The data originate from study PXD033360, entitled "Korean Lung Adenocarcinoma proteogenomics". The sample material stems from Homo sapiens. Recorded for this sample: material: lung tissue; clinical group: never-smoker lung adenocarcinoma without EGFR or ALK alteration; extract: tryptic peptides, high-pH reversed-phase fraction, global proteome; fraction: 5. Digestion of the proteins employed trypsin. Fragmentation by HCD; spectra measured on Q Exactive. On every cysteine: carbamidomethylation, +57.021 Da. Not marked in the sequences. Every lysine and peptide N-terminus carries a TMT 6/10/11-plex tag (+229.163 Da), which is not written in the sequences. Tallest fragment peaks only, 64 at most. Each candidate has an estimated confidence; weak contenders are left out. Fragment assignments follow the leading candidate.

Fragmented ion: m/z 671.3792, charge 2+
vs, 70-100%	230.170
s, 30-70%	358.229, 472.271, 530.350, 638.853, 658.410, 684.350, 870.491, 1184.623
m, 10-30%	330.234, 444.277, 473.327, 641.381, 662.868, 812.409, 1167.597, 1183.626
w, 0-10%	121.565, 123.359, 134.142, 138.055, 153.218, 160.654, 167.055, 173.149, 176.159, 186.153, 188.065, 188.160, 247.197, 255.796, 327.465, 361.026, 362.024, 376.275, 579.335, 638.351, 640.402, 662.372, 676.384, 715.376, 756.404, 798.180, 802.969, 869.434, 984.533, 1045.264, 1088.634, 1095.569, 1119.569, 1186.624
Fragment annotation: 376.275 = y1, 473.327 = y2, 530.350 = y3, 658.410 = y4, 870.491 = y6, 984.533 = y7, 358.229 = b1, 472.271 = b2, 684.350 = b4, 812.409 = b5, 869.434 = b6, 640.402 = y4-18, 641.381 = y4-17, 756.404 = y5-17, 330.234 = a1, 444.277 = a2, 662.372 = p-18(2+), 662.868 = p-17(2+), 230.170 = tag ion
Ranked matches:
* QNPDQGPK (prob. 0.99)
Elemental formula: C52[13C]8H98N14[15N]2O18; Calculated mass: 1340.7454 Da; Mass error: -1.2 ppm; Cleavages seen: 6 of 7; Taxon: Homo sapiens; Neutral mass: 1340.744 Da; Order not fixed by the main ion series: P3-D4